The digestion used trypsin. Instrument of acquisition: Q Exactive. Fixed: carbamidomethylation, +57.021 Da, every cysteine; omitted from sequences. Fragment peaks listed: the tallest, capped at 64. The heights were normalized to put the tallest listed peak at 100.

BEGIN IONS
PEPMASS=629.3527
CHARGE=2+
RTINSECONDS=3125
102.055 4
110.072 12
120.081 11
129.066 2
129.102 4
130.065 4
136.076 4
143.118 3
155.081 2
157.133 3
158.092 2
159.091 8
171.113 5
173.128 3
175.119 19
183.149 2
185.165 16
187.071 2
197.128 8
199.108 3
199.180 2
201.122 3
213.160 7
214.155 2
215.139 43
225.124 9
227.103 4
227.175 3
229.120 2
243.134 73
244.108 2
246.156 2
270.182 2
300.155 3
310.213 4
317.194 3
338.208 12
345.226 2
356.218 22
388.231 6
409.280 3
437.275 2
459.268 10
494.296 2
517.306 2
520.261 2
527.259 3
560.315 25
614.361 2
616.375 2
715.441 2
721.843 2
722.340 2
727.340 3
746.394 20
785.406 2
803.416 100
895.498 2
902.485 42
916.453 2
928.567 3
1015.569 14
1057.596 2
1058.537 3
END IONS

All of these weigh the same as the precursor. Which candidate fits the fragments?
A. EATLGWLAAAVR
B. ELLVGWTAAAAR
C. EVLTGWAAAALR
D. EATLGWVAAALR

Answer: B

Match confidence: 99%
Ion assignments:
| m/z | ion |
|---|---|
| 102.055 | a1 |
| 158.092 | y1-NH3 |
| 159.091 | imm W |
| 175.119 | y1 |
| 185.165 | int. LV-CO |
| 199.180 | int. LL-CO |
| 213.160 | int. LV |
| 215.139 | a2 |
| 225.124 | b2-H2O |
| 227.175 | int. LL |
| 243.134 | b2 |
| 244.108 | int. GW |
| 246.156 | y2 |
| 270.182 | int. LVG |
| 317.194 | y3 |
| 338.208 | b3-H2O |
| 356.218 | b3 |
| 388.231 | y4 |
| 437.275 | b4-H2O |
| 459.268 | y5 |
| 494.296 | b5-H2O |
| 560.315 | y6 |
| 746.394 | y7 |
| 785.406 | y8-H2O |
| 803.416 | y8 |
| 902.485 | y9 |
| 1015.569 | y10 |